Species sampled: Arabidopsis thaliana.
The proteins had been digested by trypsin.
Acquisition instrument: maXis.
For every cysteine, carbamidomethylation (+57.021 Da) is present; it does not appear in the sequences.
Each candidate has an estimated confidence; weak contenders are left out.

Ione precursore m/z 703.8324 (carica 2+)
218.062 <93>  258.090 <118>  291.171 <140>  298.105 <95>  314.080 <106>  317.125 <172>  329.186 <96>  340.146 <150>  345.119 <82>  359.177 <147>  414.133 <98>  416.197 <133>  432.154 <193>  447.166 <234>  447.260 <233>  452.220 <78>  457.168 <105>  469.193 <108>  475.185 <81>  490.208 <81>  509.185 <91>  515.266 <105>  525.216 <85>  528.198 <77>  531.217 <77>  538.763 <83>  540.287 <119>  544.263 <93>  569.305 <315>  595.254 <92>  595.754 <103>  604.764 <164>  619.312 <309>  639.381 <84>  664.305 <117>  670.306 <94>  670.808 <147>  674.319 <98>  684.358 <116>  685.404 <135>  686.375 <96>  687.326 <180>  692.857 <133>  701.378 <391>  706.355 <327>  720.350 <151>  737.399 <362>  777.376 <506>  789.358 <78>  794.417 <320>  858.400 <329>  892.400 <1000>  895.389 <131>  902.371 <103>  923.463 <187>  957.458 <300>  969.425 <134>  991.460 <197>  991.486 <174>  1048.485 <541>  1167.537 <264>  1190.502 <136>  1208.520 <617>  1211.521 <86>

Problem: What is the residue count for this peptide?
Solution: It has 15 residues.

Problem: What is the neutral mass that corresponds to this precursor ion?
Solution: 1405.650 Da, where the mass equals 2 times (m/z − 1.00728).

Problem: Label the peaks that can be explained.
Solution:
  291.171 y(3)
  447.260 y(5)
  619.312 y(7)
  720.350 y(8)
  777.376 y(9)
  892.400 y(10)
  991.460 y(11)
  1048.485 y(12)
  1208.520 y(13)
  604.764 y(13)^2+
  359.177 b(3)
  416.197 b(4)
  515.266 b(5)
  687.326 b(7)
  544.263 y(6)-18
  1190.502 y(13)-18
  595.754 y(13)-18^2+
  218.062 internal CG
  432.154 internal CGVD

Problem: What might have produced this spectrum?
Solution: VVCGVDGTGDGVGSK
P(correct): 99%

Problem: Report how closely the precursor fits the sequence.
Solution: Since the calculated m/z is 703.8326, the error works out to -0.4 ppm.